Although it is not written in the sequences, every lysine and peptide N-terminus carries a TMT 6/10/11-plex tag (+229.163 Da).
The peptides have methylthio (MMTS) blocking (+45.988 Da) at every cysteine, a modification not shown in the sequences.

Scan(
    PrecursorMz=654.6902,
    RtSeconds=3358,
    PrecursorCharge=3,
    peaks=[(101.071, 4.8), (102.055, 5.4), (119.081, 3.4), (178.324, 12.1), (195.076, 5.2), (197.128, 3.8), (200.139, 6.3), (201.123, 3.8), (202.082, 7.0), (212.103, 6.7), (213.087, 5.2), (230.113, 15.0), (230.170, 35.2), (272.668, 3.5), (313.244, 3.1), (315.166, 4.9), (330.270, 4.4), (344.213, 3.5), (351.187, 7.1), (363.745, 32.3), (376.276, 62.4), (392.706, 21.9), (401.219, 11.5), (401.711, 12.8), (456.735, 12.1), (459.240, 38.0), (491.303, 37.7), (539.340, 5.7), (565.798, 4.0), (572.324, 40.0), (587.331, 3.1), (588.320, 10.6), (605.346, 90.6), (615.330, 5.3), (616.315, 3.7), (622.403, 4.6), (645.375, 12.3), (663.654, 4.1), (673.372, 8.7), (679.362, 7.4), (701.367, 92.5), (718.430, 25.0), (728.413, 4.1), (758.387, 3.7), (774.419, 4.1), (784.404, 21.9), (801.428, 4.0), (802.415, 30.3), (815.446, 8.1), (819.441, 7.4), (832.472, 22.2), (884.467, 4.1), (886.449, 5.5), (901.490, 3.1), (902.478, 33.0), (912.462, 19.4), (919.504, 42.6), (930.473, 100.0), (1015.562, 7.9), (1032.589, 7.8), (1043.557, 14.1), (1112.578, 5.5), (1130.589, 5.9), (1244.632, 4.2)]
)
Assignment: NDLETQISNLNDK
Reliability: very high
Calculated mass: 1961.0471 Da; Matched intensity: 79%; Cleavages seen: 12 of 12; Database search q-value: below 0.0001; Source protein: Uveal autoantigen with coiled-coil domains and ankyrin repeats (Uaca, Q8CGB3); Protein's organism: Mus musculus; Residues the ladder does not order: none
What each peak is: 101.071 [immonium Q], 102.055 [immonium E], 201.123 [int(IS)], 202.082 [int(SN)], 212.103 [int(TQ-H2O)], 230.113 [int(TQ)], 230.170 [whole tag], 315.166 [int(ISN)], 344.213 [b1], 376.276 [y1], 459.240 [b2], 491.303 [y2], 572.324 [b3], 587.331 [y3-H2O], 588.320 [y3-NH3], 605.346 [y3], 673.372 [a4], 701.367 [b4], 718.430 [y4], 774.419 [a5], 784.404 [b5-H2O], 802.415 [b5], 815.446 [y5-NH3], 832.472 [y5], 901.490 [y6-H2O], 902.478 [y6-NH3], 912.462 [b6-H2O], 919.504 [y6], 930.473 [b6], 1015.562 [y7-NH3], 1032.589 [y7], 1043.557 [b7], 1112.578 [b8-H2O], 1130.589 [b8], 1244.632 [b9]

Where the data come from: Sample source (organism): Mus musculus. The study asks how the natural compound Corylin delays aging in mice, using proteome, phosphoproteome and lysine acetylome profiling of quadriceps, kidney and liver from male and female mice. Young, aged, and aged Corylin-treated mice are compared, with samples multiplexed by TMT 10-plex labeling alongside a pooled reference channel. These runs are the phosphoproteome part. Sample details: strain: C57BL/6J; material: quadriceps muscle; extract: TiO2 phosphopeptide enrichment (acetyl-lysine flow-through); sex: male; mixed groups: young, aged, aged + Corylin, pooled reference. Protein cleavage by trypsin. The measurements were made on Orbitrap Fusion Lumos.